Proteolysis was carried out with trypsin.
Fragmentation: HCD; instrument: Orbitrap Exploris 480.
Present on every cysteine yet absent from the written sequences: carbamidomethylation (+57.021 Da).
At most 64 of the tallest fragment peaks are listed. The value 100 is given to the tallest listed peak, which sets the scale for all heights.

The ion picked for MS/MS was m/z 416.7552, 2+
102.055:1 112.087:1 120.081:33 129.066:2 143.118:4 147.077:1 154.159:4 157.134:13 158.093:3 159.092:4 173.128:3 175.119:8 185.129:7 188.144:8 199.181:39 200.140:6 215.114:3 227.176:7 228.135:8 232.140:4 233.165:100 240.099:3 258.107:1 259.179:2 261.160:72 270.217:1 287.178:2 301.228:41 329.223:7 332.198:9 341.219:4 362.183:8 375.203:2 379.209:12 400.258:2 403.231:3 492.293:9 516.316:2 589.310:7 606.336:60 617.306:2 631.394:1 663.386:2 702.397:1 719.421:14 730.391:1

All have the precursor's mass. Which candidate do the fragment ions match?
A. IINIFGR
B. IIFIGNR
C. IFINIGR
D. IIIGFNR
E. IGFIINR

IINIFGR, choice A. Totals of matched b and y ions: 8 for A, 4 for B, 4 for C, 4 for D and 2 for E.

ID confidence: 0.98
Explained peaks: 233.165 [internal-IF-CO], 261.160 [internal-IF], 606.336 [y5], 199.181 [a2], 120.081 [immonium F], 719.421 [y6], 379.209 [y3], 492.293 [y4], 175.119 [y1], 228.135 [internal-IN], 362.183 [y3-NH3], 589.310 [y5-NH3], 227.176 [b2], 200.140 [internal-IN-CO], 341.219 [b3], 232.140 [y2], 158.093 [y1-NH3], 215.114 [y2-NH3], 375.203 [internal-NIF], 702.397 [y6-NH3], 112.087 [immonium R-NH3]